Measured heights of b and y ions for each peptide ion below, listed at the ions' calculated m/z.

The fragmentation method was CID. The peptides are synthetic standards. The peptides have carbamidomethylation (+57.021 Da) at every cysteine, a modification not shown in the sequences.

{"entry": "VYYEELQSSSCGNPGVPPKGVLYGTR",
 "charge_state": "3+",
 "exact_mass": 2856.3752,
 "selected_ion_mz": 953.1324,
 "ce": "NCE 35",
 "msms": [
  {"mz": 426.202, "intensity": 0.01, "annotation": "b3"},
  {"mz": 447.264, "intensity": 0.02, "annotation": "y8++"},
  {"mz": 495.790, "intensity": 0.03, "annotation": "y9++"},
  {"mz": 496.251, "intensity": 0.06, "annotation": "y4"},
  {"mz": 544.317, "intensity": 1.00, "annotation": "y10++"},
  {"mz": 555.245, "intensity": 0.02, "annotation": "b4"},
  {"mz": 593.851, "intensity": 0.01, "annotation": "y11++"},
  {"mz": 609.336, "intensity": 0.04, "annotation": "y5"},
  {"mz": 622.362, "intensity": 0.02, "annotation": "y12++"},
  {"mz": 670.888, "intensity": 0.25, "annotation": "y13++"},
  {"mz": 684.288, "intensity": 0.07, "annotation": "b5"},
  {"mz": 708.404, "intensity": 0.02, "annotation": "y6"},
  {"mz": 727.909, "intensity": 0.14, "annotation": "y14++"},
  {"mz": 756.420, "intensity": 0.13, "annotation": "y15++"},
  {"mz": 765.425, "intensity": 0.11, "annotation": "y7"},
  {"mz": 797.372, "intensity": 0.14, "annotation": "b6"},
  {"mz": 879.951, "intensity": 0.26, "annotation": "y17++"},
  {"mz": 893.520, "intensity": 0.07, "annotation": "y8"},
  {"mz": 923.467, "intensity": 0.38, "annotation": "y18++"},
  {"mz": 925.430, "intensity": 0.25, "annotation": "b7"},
  {"mz": 966.983, "intensity": 0.39, "annotation": "y19++"},
  {"mz": 990.573, "intensity": 0.05, "annotation": "y9"},
  {"mz": 1012.462, "intensity": 0.06, "annotation": "b8"},
  {"mz": 1031.013, "intensity": 0.34, "annotation": "y20++"},
  {"mz": 1075.497, "intensity": 0.01, "annotation": "b20++"},
  {"mz": 1087.626, "intensity": 0.31, "annotation": "y10"},
  {"mz": 1099.494, "intensity": 0.04, "annotation": "b9"},
  {"mz": 1125.031, "intensity": 0.04, "annotation": "b21++"},
  {"mz": 1152.076, "intensity": 0.26, "annotation": "y22++"},
  {"mz": 1181.573, "intensity": 0.03, "annotation": "b22++"},
  {"mz": 1186.694, "intensity": 0.02, "annotation": "y11"},
  {"mz": 1216.597, "intensity": 0.09, "annotation": "y23++"},
  {"mz": 1243.716, "intensity": 0.03, "annotation": "y12"},
  {"mz": 1263.104, "intensity": 0.03, "annotation": "b23++"},
  {"mz": 1291.615, "intensity": 0.03, "annotation": "b24++"},
  {"mz": 1298.129, "intensity": 0.08, "annotation": "y24++"},
  {"mz": 1340.769, "intensity": 0.02, "annotation": "y13"},
  {"mz": 1342.139, "intensity": 0.02, "annotation": "b25++"},
  {"mz": 1346.557, "intensity": 0.03, "annotation": "b11"},
  {"mz": 1379.661, "intensity": 0.02, "annotation": "y25++"},
  {"mz": 1454.811, "intensity": 0.02, "annotation": "y14"},
  {"mz": 1517.621, "intensity": 0.03, "annotation": "b13"},
  {"mz": 1770.764, "intensity": 0.14, "annotation": "b16"}
]}

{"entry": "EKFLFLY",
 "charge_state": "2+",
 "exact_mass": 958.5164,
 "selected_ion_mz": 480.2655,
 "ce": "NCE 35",
 "msms": [
  {"mz": 182.081, "intensity": 1.00, "annotation": "y1"},
  {"mz": 295.165, "intensity": 0.39, "annotation": "y2"},
  {"mz": 389.729, "intensity": 0.05, "annotation": "b6++"},
  {"mz": 442.234, "intensity": 0.56, "annotation": "y3"},
  {"mz": 518.297, "intensity": 0.09, "annotation": "b4"},
  {"mz": 555.318, "intensity": 0.03, "annotation": "y4"},
  {"mz": 665.366, "intensity": 0.05, "annotation": "b5"},
  {"mz": 702.386, "intensity": 0.14, "annotation": "y5"},
  {"mz": 778.450, "intensity": 0.23, "annotation": "b6"}
]}

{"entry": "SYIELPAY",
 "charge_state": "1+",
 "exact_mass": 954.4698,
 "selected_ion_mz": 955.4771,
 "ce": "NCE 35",
 "msms": [
  {"mz": 350.171, "intensity": 0.27, "annotation": "y3"},
  {"mz": 364.187, "intensity": 0.05, "annotation": "b3"},
  {"mz": 463.255, "intensity": 0.07, "annotation": "y4"},
  {"mz": 493.229, "intensity": 0.21, "annotation": "b4"},
  {"mz": 592.298, "intensity": 0.05, "annotation": "y5"},
  {"mz": 606.313, "intensity": 1.00, "annotation": "b5"},
  {"mz": 703.366, "intensity": 0.05, "annotation": "b6"},
  {"mz": 705.382, "intensity": 0.02, "annotation": "y6"},
  {"mz": 774.403, "intensity": 0.18, "annotation": "b7"}
]}

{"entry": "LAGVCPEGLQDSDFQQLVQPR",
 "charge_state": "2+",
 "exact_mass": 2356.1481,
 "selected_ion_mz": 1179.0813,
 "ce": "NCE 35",
 "msms": [
  {"mz": 400.230, "intensity": 0.33, "annotation": "y3"},
  {"mz": 499.299, "intensity": 0.24, "annotation": "y4"},
  {"mz": 501.249, "intensity": 0.14, "annotation": "b5"},
  {"mz": 612.383, "intensity": 0.29, "annotation": "y5"},
  {"mz": 727.344, "intensity": 0.10, "annotation": "b7"},
  {"mz": 740.441, "intensity": 0.19, "annotation": "y6"},
  {"mz": 784.366, "intensity": 0.10, "annotation": "b8"},
  {"mz": 868.500, "intensity": 0.14, "annotation": "y7"},
  {"mz": 897.450, "intensity": 0.24, "annotation": "b9"},
  {"mz": 928.961, "intensity": 0.76, "annotation": "y16++"},
  {"mz": 1008.976, "intensity": 0.90, "annotation": "y17++"},
  {"mz": 1015.568, "intensity": 0.43, "annotation": "y8"},
  {"mz": 1025.508, "intensity": 0.29, "annotation": "b10"},
  {"mz": 1058.510, "intensity": 0.05, "annotation": "y18++"},
  {"mz": 1087.021, "intensity": 0.48, "annotation": "y19++"},
  {"mz": 1122.539, "intensity": 0.14, "annotation": "y20++"},
  {"mz": 1130.595, "intensity": 0.24, "annotation": "y9"},
  {"mz": 1140.535, "intensity": 0.38, "annotation": "b11"},
  {"mz": 1217.627, "intensity": 0.57, "annotation": "y10"},
  {"mz": 1227.567, "intensity": 0.05, "annotation": "b12"},
  {"mz": 1332.654, "intensity": 0.52, "annotation": "y11"},
  {"mz": 1342.594, "intensity": 0.19, "annotation": "b13"},
  {"mz": 1460.713, "intensity": 0.52, "annotation": "y12"},
  {"mz": 1489.663, "intensity": 0.10, "annotation": "b14"},
  {"mz": 1573.797, "intensity": 0.14, "annotation": "y13"},
  {"mz": 1617.721, "intensity": 0.24, "annotation": "b15"},
  {"mz": 1630.818, "intensity": 0.52, "annotation": "y14"},
  {"mz": 1745.780, "intensity": 0.19, "annotation": "b16"},
  {"mz": 1856.914, "intensity": 1.00, "annotation": "y16"},
  {"mz": 1858.864, "intensity": 0.24, "annotation": "b17"},
  {"mz": 1957.932, "intensity": 0.52, "annotation": "b18"}
]}

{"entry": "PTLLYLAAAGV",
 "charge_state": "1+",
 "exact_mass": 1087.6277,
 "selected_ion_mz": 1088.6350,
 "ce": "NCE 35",
 "msms": [
  {"mz": 425.276, "intensity": 0.02, "annotation": "b4"},
  {"mz": 588.339, "intensity": 0.04, "annotation": "b5"},
  {"mz": 664.366, "intensity": 0.01, "annotation": "y7"},
  {"mz": 701.423, "intensity": 0.11, "annotation": "b6"},
  {"mz": 772.460, "intensity": 0.23, "annotation": "b7"},
  {"mz": 843.497, "intensity": 0.52, "annotation": "b8"},
  {"mz": 914.535, "intensity": 1.00, "annotation": "b9"},
  {"mz": 971.556, "intensity": 0.39, "annotation": "b10"}
]}

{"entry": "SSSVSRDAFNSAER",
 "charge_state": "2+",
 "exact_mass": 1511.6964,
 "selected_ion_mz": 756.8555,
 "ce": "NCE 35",
 "msms": [
  {"mz": 262.103, "intensity": 0.03, "annotation": "b3"},
  {"mz": 304.162, "intensity": 0.03, "annotation": "y2"},
  {"mz": 375.199, "intensity": 0.04, "annotation": "y3"},
  {"mz": 462.231, "intensity": 0.10, "annotation": "y4"},
  {"mz": 533.257, "intensity": 0.04, "annotation": "y9++"},
  {"mz": 569.760, "intensity": 0.03, "annotation": "b11++"},
  {"mz": 576.274, "intensity": 0.21, "annotation": "y5"},
  {"mz": 604.305, "intensity": 0.13, "annotation": "b6"},
  {"mz": 605.278, "intensity": 0.04, "annotation": "b12++"},
  {"mz": 626.307, "intensity": 0.07, "annotation": "y11++"},
  {"mz": 669.800, "intensity": 0.13, "annotation": "b13++"},
  {"mz": 713.339, "intensity": 0.07, "annotation": "y13++"},
  {"mz": 719.332, "intensity": 0.78, "annotation": "b7"},
  {"mz": 723.342, "intensity": 0.22, "annotation": "y6"},
  {"mz": 790.369, "intensity": 0.09, "annotation": "b8"},
  {"mz": 794.379, "intensity": 1.00, "annotation": "y7"},
  {"mz": 909.406, "intensity": 0.46, "annotation": "y8"},
  {"mz": 937.437, "intensity": 0.16, "annotation": "b9"},
  {"mz": 1051.480, "intensity": 0.16, "annotation": "b10"},
  {"mz": 1138.512, "intensity": 0.09, "annotation": "b11"},
  {"mz": 1209.549, "intensity": 0.15, "annotation": "b12"},
  {"mz": 1338.640, "intensity": 0.63, "annotation": "y12"}
]}

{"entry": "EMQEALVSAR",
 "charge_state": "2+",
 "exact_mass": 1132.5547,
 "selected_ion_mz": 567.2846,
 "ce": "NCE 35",
 "msms": [
  {"mz": 175.119, "intensity": 0.02, "annotation": "y1"},
  {"mz": 246.156, "intensity": 0.09, "annotation": "y2"},
  {"mz": 261.090, "intensity": 0.02, "annotation": "b2"},
  {"mz": 333.188, "intensity": 1.00, "annotation": "y3"},
  {"mz": 389.149, "intensity": 0.04, "annotation": "b3"},
  {"mz": 432.257, "intensity": 0.56, "annotation": "y4"},
  {"mz": 437.243, "intensity": 0.13, "annotation": "y8++"},
  {"mz": 518.192, "intensity": 0.03, "annotation": "b4"},
  {"mz": 545.341, "intensity": 0.38, "annotation": "y5"},
  {"mz": 589.229, "intensity": 0.06, "annotation": "b5"},
  {"mz": 616.378, "intensity": 0.19, "annotation": "y6"},
  {"mz": 702.313, "intensity": 0.11, "annotation": "b6"},
  {"mz": 745.420, "intensity": 0.18, "annotation": "y7"},
  {"mz": 801.381, "intensity": 0.20, "annotation": "b7"},
  {"mz": 873.479, "intensity": 0.11, "annotation": "y8"},
  {"mz": 888.413, "intensity": 0.04, "annotation": "b8"}
]}